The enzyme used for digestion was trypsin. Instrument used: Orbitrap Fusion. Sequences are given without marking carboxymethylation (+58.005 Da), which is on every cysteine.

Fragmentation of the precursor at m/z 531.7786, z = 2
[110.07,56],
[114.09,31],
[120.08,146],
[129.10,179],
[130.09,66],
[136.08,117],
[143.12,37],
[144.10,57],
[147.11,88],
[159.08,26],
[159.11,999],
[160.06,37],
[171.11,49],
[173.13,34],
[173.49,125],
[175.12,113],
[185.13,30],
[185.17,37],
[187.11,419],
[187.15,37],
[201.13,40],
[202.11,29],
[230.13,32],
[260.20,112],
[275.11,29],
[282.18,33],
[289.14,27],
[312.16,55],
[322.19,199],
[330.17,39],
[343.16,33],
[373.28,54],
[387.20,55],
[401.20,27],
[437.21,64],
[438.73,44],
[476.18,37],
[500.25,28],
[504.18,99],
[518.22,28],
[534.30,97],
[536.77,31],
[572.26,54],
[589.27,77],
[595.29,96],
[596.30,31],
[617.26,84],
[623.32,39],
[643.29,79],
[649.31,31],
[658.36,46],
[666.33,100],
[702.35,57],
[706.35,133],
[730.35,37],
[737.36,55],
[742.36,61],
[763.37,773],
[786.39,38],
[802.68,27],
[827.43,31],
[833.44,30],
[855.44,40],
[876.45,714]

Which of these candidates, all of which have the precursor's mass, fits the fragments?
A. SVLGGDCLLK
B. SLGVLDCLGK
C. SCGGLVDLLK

SVLGGDCLLK, labeled A.

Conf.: very strong
Assignments:
ion	m/z
y1-H2O	129.10
y1-NH3	130.09
LG-CO internal	143.12
y1	147.11
a2	159.11
LG internal	171.11
b2	187.11
y2	260.20
CL internal	275.11
b3-H2O	282.18
LGGD internal	343.16
y3	373.28
y8++	438.73
y4	534.30
y6	706.35
y7	763.37
y8	876.45